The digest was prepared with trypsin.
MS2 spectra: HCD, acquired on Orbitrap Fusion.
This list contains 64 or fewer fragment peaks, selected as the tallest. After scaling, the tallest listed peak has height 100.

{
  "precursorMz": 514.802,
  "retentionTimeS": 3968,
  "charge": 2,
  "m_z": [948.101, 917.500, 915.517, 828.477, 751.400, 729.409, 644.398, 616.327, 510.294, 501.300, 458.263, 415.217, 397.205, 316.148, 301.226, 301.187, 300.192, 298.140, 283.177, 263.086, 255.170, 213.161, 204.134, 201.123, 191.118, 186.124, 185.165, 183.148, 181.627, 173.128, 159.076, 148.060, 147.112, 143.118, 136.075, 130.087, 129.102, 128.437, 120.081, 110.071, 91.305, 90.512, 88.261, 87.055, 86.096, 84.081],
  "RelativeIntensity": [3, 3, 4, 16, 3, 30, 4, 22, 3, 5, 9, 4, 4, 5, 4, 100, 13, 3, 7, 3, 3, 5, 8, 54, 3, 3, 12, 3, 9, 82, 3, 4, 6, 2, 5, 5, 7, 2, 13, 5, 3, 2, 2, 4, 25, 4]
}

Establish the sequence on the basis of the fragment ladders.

The precursor at m/z 514.802 with charge 2+ has a neutral mass of 1027.589 Da.

y ladder (C-terminus first), start = water + proton (19.018):
y1 147.112: +128.094 = K
y2 204.134: +57.022 = G
y3 301.187: +97.053 = P
y5 501.300: +200.113 = possibly L/I + S, or T + V (order not shown)
y6 616.327: +115.027 = D
y7 729.409: +113.082 = L/I
y8 828.477: +99.068 = V
Final y -> MH+: 200.12 = possibly L/I + S, or T + V (order not shown)

Beginning at a proton (1.007), read the b ions from the N-terminus:
b2 201.123: +200.116 = possibly L/I + S, or T + V (order not shown)
b3 300.192: +99.069 = V

Combined: {200.116}VLD{200.113}PGK. These steps give only the mass of each gap. L stands for leucine or isoleucine, which have the same mass.

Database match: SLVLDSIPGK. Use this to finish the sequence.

200.116 Da is SL, whose residues add up to 200.116.
200.113 Da is SI, whose residues add up to 200.116.
The peptide's calculated mass is 1027.591 Da.

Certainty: 99%
Assigned peaks:
y1 +K: 147.11
y2 +G: 204.13
y3 +P: 301.19
y5 +SI: 501.30
y6 +D: 616.33
y7 +L: 729.41
y8 +V: 828.48
b2 +SL: 201.12
b3 +V: 300.19
y1-H2O: 129.10
y1-NH3: 130.09
y2-H2O: 186.12
y3-H2O: 283.18
b5-H2O: 510.29
a2: 173.13
internal LV-CO: 185.17
internal LV: 213.16
internal LDS-H2O: 298.14
internal LDS: 316.15
internal VLDS: 415.22
imm K-NH3: 84.08
imm L/I: 86.10